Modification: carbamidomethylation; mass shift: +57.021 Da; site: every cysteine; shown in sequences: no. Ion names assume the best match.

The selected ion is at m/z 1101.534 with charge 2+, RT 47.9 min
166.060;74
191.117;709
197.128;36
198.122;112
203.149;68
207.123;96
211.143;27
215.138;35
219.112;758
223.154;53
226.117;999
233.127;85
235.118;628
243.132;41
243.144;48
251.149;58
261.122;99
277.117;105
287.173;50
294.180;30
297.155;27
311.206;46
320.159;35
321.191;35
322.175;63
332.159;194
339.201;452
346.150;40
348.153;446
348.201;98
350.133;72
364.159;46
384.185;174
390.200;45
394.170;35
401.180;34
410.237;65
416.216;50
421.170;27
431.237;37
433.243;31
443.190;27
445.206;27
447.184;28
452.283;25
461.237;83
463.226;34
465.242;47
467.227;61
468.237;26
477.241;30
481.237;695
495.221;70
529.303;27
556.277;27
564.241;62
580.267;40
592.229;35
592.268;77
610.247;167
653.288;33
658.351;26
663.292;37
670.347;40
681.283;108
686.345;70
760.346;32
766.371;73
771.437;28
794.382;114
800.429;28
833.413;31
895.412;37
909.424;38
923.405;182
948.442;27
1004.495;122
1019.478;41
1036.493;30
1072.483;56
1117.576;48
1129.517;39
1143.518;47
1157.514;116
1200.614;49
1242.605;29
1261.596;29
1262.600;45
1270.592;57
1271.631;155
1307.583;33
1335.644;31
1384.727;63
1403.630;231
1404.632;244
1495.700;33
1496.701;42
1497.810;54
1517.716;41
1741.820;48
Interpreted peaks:
y3+ +HID 384.185
y4+ +P 481.237
y8+ 909.424
y9+ +Y 1072.483
y10+ +A 1143.518
y12+ +PY 1403.630
y15+ +PQL 1741.820
b2+ +AF 219.112
b3+ +E 348.153
b4+ +L 461.237
b6+ +PQ 686.345
y4-H2O+ 463.226
y5-H2O+ 592.268
a2+ 191.117
a3+ 320.159
a4+ 433.243
a6+ 658.351
int(PYA) 332.159
int(LPQ) 339.201
int(EPH-H2O) 346.150
int(PHI) 348.201
int(AYD) 350.133
int(EPH) 364.159
int(FEL) 390.200
int(AYDA) 421.170
int(LPQL) 452.283
int(LEPH) 477.241
int(PYAY) 495.221
int(PYAYD) 610.247
int(PQLPYA) 670.347
int(PYAYDA) 681.283
y12+ M+1 1404.632
Peptide: AFELPQLPYAYDALEPHID
P(correct): 99%
Share of listed intensity explained: 50%
Protein: Superoxide dismutase (Fjoh_1129, A5FKV6)
Position in protein: 2-20
Protein's organism: Flavobacterium johnsoniae
Neutral mass: 2201.053 Da
Order not shown by the fragments: A1-F2, P5-Q6, P8-Y9, D12-E15, H17-D19

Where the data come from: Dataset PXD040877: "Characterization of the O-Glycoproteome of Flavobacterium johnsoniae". Species sampled: Flavobacterium johnsoniae UW101. Recorded for this sample: strain: UW101; material: soluble fraction; extract: SDS-PAGE gel bands, trypsin digest. Cleavage enzyme: trypsin. Acquired on Orbitrap Fusion Lumos.